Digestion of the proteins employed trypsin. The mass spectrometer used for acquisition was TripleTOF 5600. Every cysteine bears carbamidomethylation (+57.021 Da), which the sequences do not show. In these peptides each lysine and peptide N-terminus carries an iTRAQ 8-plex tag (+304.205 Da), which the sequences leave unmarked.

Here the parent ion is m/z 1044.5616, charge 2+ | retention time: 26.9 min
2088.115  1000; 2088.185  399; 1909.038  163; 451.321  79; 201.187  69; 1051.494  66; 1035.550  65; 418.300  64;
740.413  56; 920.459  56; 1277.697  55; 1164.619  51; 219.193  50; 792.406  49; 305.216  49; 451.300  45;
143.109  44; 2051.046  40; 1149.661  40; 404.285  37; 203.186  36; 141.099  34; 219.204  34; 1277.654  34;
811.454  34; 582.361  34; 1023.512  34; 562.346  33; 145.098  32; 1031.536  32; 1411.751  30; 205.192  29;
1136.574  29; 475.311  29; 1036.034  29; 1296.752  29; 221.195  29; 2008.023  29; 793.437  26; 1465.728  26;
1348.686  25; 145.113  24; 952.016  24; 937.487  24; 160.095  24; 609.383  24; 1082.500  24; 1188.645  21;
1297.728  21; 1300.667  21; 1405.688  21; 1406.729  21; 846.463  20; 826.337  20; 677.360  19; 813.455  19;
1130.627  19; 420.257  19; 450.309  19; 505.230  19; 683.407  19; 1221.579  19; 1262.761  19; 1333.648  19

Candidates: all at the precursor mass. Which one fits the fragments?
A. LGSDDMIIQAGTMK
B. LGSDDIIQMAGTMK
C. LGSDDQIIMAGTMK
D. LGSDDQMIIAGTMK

D (LGSDDQMIIAGTMK).

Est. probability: 99%
Peaks accounted for: 305.22 = intact tag | 418.30 = b1 | 451.32 = y1 | 475.31 = b2 | 562.35 = b3 | 582.36 = y2 | 677.36 = b4 | 683.41 = y3 | 740.41 = y4 | 792.41 = b5 | 793.44 = y5-H2O | 811.45 = y5 | 920.46 = b6 | 1023.51 = a7 | 1035.55 = parent-H2O²⁺ | 1036.03 = parent-NH3²⁺ | 1051.49 = b7 | 1136.57 = a8 | 1164.62 = b8 | 1277.65 = b9 | 1296.75 = y9 | 1348.69 = b10 | 1405.69 = b11 | 1411.75 = y10 | 2088.12 = parent